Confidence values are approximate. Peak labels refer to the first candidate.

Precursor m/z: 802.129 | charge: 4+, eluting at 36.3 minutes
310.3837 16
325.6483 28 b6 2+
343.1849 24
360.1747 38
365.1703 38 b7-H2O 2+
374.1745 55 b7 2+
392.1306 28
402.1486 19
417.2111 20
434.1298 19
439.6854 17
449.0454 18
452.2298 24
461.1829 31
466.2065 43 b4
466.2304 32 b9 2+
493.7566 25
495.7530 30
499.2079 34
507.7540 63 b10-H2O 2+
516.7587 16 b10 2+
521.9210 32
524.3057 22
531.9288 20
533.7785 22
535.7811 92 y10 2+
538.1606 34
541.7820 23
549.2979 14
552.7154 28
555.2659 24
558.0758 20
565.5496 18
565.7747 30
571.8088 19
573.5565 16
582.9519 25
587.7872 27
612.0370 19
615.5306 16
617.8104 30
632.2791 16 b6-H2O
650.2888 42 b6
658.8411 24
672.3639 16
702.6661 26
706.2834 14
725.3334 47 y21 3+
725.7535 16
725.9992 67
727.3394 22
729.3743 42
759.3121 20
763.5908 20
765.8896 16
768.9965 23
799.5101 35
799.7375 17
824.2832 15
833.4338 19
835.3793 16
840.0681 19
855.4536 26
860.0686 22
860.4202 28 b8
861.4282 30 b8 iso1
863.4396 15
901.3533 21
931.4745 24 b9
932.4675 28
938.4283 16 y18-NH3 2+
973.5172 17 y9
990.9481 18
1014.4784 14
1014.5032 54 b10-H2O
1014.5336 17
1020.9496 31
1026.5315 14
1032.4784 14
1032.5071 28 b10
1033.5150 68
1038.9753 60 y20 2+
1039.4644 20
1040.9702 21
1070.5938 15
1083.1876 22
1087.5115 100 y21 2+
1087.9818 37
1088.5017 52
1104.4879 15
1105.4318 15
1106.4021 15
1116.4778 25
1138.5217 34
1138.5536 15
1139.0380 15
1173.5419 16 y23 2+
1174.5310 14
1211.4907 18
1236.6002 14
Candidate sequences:
- (cam)-SPHSPSPIATPPSQSSSC(cam)SDAPMLSTVHSAK | 20%
- SPH(cam)SPSPIATPPSQSSSC(cam)SDAPMLSTVHSAK | 15%
The peaks do not settle the modification site.
Precursor neutral mass: 3204.487 Da

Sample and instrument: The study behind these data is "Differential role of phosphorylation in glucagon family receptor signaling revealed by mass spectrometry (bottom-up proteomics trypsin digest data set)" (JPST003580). Material from Homo sapiens was analysed. Sample details: strain: FreeStyle 293-F; material: cells; treatment: glucagon (1-29); dose: 1 µM; time: 10 min. Cleaved with trypsin.